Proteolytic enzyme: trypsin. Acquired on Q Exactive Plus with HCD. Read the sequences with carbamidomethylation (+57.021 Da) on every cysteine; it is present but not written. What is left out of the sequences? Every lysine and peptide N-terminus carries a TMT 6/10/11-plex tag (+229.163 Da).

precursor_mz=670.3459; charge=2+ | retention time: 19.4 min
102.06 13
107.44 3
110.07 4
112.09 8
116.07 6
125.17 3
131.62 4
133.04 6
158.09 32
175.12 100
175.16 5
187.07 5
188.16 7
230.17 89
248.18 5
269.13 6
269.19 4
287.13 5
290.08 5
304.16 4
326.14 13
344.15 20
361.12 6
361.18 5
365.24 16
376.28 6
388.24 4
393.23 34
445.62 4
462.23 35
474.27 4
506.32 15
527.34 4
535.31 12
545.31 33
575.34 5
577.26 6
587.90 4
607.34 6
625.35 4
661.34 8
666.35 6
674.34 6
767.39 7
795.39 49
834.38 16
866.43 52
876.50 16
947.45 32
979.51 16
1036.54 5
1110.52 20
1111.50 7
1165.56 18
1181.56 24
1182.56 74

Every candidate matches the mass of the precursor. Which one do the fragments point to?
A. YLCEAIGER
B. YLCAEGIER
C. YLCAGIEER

The answer is YLCEAIGER, option A. Matched b and y ions by option: 16 for A, 12 for B and 10 for C.

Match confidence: confident
Assignments:
102.06: immonium E
112.09: immonium R-NH3
133.04: immonium C(cam)
158.09: y1-NH3
175.12: y1
187.07: GE internal
230.17: whole tag
287.13: y2-NH3
290.08: CE internal
304.16: y2
344.15: y3-NH3
361.12: CEA internal
361.18: y3
365.24: a1
393.23: b1
474.27: y4
506.32: b2
545.31: y5
661.34: parent-H2O++
666.35: b3
674.34: y6
767.39: a4
795.39: b4
834.38: y7
866.43: b5
947.45: y8
979.51: b6
1036.54: b7
1165.56: b8